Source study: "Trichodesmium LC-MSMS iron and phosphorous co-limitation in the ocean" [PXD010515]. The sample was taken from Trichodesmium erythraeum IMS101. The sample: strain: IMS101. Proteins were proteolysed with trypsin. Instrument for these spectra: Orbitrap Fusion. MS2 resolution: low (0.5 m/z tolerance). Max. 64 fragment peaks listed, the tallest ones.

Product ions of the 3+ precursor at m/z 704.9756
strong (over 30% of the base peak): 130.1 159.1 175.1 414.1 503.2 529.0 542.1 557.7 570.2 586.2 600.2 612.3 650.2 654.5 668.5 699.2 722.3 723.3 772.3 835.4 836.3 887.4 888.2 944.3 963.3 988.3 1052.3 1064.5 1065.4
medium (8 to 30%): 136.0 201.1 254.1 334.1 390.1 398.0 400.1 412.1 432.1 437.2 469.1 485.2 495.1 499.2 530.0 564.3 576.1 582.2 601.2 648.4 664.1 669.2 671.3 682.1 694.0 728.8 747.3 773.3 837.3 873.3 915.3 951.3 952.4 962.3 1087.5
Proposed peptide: M(ox)GEVHYGTAVTDWM(ox)AQER [firm, 99%]
Modifications: oxidation on M1 and oxidation on M14 | Backbone bonds with an ion: 10 of 17 | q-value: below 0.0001 | Organism: Trichodesmium erythraeum | Neutral mass: 2111.905 Da | Order not shown by the fragments: M1-E3, V4-H5, Y6-A9, Q16-E17
Annotated peaks: 175.1 (y1) | 432.1 (y3) | 503.2 (y4) | 650.2 (y5) | 836.3 (y6) | 951.3 (y7) | 1052.3 (y8) | 576.1 (y9^2+) | 334.1 (b3) | 570.2 (b5) | 962.3 (b9) | 582.2 (b11^2+) | 485.2 (y4-H2O) | 873.3 (b8-H2O) | 772.3 (y13^2+ or b7-H2O) | 699.2 (precursor-H2O^3+) | 136.0 (Imm-Y) | 159.1 (Imm-W)